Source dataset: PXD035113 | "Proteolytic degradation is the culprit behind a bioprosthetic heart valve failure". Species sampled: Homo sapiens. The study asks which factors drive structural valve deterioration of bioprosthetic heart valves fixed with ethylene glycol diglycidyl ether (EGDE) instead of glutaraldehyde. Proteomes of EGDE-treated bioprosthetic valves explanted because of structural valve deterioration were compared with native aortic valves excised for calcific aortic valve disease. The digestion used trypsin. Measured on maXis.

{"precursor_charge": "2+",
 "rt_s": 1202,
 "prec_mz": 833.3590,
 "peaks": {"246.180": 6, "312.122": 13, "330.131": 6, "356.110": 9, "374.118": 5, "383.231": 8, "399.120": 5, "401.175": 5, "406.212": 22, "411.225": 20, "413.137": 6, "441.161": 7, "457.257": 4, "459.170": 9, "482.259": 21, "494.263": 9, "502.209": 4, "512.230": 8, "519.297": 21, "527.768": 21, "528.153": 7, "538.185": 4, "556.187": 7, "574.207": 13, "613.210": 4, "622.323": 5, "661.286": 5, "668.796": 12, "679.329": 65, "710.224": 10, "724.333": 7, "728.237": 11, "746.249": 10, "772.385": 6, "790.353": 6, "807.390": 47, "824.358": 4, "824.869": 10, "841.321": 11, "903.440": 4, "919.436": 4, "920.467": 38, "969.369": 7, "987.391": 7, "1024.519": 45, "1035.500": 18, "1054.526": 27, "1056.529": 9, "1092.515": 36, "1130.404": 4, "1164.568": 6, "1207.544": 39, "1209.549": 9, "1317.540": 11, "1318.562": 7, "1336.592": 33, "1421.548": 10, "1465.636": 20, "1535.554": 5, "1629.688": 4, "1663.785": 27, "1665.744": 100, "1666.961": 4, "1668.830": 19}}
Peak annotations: 246.180 = y2 +VK, 406.212 = y3 +C[+57.0215], 519.297 = y4 +L, 679.329 = y5 +C[+57.0215], 807.390 = y6 +Q, 920.467 = y7 +L, 1035.500 = y8 +D, 1092.515 = y9 +G, 1207.544 = y10 +D, 1336.592 = y11 +E, 668.796 = y11++, 1465.636 = y12 +E, 330.131 = b3 +EAE, 459.170 = b4 +E, 574.207 = b5 +D, 746.249 = b7 +GD, 987.391 = b9 +LQ, 790.353 = y6-NH3, 903.440 = y7-NH3, 1318.562 = y11-H2O, 312.122 = b3-H2O, 441.161 = b4-H2O, 556.187 = b5-H2O, 613.210 = b6-H2O, 728.237 = b7-H2O, 841.321 = b8-H2O, 969.369 = b9-H2O, 1130.404 = b10-NH3, 824.358 = precursor-H2O++, 356.110 = int(EED-H2O), 374.118 = int(EED)
Assignment: EAEEDGDLQC[+57.0215]LC[+57.0215]VK 0.99
Mods: carbamidomethylation on C10 and carbamidomethylation on C12 | Molecular formula: C66H108N18O28S2 | Matched intensity: 53% | Cleavages seen: 11 of 13 | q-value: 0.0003 | Precursor neutral mass: 1664.703 Da | Peptide ends: one end was not made by the enzyme | Residues whose order the peaks leave open: E1-A2, V13-K14